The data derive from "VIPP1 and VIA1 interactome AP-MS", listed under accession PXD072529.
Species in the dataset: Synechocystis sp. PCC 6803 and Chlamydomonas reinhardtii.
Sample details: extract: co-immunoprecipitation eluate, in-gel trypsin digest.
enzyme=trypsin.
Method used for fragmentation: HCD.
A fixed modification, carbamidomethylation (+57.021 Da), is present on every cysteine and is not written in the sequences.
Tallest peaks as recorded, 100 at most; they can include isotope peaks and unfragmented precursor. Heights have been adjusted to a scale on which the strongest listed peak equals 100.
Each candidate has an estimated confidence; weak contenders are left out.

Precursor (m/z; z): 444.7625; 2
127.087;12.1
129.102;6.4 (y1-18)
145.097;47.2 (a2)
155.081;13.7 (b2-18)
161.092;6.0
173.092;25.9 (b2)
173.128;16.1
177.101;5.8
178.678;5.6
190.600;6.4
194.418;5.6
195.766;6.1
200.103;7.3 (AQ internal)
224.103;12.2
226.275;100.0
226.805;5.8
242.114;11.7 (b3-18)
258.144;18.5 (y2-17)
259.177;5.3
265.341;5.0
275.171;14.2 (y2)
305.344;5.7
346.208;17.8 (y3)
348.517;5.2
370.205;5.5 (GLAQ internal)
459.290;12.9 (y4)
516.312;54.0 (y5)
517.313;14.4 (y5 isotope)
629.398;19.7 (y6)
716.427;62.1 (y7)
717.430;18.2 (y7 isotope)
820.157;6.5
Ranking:
#1 ATSLGLAQK	99%
Modifications: none
Chemical formula: C38H69N11O13
Error: +3.2 ppm
Protein's organism: Chlamydomonas reinhardtii